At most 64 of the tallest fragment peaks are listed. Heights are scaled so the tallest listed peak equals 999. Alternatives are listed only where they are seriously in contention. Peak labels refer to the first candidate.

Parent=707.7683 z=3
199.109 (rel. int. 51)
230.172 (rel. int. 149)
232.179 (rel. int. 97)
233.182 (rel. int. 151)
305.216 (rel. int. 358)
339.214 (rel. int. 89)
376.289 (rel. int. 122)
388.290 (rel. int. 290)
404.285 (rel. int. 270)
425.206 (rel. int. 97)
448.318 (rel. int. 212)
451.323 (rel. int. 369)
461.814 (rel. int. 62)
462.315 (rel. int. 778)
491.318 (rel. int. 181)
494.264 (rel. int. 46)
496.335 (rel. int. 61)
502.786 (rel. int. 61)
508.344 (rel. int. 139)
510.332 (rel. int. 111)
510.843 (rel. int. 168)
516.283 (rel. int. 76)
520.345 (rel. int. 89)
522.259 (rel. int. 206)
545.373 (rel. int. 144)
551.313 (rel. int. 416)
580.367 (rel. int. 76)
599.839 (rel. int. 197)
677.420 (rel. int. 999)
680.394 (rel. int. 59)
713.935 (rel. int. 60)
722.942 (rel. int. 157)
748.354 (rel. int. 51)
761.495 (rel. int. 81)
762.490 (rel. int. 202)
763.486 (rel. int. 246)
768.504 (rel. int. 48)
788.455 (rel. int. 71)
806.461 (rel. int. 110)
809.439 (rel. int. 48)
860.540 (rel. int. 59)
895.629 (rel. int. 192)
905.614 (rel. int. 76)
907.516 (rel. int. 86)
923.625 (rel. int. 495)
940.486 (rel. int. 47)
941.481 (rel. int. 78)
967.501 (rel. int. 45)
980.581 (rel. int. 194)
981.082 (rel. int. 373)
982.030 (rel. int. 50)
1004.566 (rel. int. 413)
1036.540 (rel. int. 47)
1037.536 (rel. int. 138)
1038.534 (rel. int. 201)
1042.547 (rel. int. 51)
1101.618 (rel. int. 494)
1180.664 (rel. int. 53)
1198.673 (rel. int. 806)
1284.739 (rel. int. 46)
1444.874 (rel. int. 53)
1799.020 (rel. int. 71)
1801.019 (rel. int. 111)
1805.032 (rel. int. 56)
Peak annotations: y1 (451.32) | y2 (580.37) | y3 (677.42) | y3^2+ (339.21) | y4 (806.46) | y5 (907.52) | y6 (1004.57) | y6^2+ (502.79) | y7 (1101.62) | y7^2+ (551.31) | y8 (1198.67) | y8^2+ (599.84) | b1 (404.29) | b2 (491.32) | b3 (923.63) | b3^2+ (462.32) | b4^2+ (510.84) | b8 (1444.87) | b8^2+ (722.94) | y4-18 (788.46) | y8-18 (1180.66) | b3-18 (905.61) | b8-18^2+ (713.94) | a1 (376.29) | a3 (895.63) | internal PT (199.11) | internal PPTE (425.21) | internal SK[TMTpro] (520.35) | internal PPPTE (522.26) | whole tag (305.22)
Likeliest peptide: [TMTpro]-VSK[TMTpro]PPPTEPEK[TMTpro], probability 99%
Modifications: a TMTpro tag on the N-terminus, a TMTpro tag on K3 and a TMTpro tag on K11; Monoisotopic mass: 2120.2663 Da; Mass error: +7.9 ppm; Intensity explained: 66%; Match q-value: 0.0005; Species: Mus musculus; Observed mass: 2120.283 Da; Residues whose order the peaks leave open: none

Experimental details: This sample is of Mus musculus origin. Conditions of this sample: run type: fraction series; material: hippocampus; fraction: 6. Enzymatic digestion was performed using trypsin. Instrument: Orbitrap Exploris 480, HCD.